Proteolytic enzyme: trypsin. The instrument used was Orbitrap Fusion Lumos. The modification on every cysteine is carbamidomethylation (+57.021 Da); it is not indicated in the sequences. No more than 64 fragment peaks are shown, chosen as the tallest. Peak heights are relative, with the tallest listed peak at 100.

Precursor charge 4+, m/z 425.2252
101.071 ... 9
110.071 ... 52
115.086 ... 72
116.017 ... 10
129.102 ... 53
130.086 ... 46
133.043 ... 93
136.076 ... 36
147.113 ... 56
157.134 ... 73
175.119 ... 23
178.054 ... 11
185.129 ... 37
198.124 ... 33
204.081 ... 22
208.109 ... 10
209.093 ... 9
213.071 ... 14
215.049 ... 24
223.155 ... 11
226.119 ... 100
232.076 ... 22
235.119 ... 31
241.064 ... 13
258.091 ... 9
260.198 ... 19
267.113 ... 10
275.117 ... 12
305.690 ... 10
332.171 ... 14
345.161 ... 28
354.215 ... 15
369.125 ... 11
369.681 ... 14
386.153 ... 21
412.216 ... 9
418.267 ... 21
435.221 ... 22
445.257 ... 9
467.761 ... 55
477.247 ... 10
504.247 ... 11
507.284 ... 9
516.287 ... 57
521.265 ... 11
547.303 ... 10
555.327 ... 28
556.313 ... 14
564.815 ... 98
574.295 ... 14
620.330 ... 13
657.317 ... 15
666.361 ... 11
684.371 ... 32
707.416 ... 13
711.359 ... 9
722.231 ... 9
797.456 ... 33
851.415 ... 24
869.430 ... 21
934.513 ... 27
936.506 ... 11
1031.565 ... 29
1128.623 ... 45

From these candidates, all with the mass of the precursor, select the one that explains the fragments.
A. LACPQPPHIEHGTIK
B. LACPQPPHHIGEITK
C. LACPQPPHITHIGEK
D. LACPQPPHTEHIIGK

Answer: A

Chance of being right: 0.99
Assigned peaks:
Q immonium	101.071
H immonium	110.071
y1-H2O+	129.102
y1-NH3+	130.086
C(cam) immonium	133.043
y1+	147.113
a2+	157.134
b2+	185.129
internal PQ-CO	198.124
internal AC-CO	204.081
internal PQ	226.119
internal AC	232.076
internal PH	235.119
internal CP	258.091
y2+	260.198
internal PPH	332.171
b3+	345.161
internal CPQ	386.153
y4+	418.267
internal PPHI	445.257
y8++	467.761
internal PHIE	477.247
y9-H2O++	507.284
y9++	516.287
y5+	555.327
y10++	564.815
y11-NH3++	620.330
y6-H2O+	666.361
y6+	684.371
internal PPHIEH	711.359
y7+	797.456
y8+	934.513
y9+	1031.565
y10+	1128.623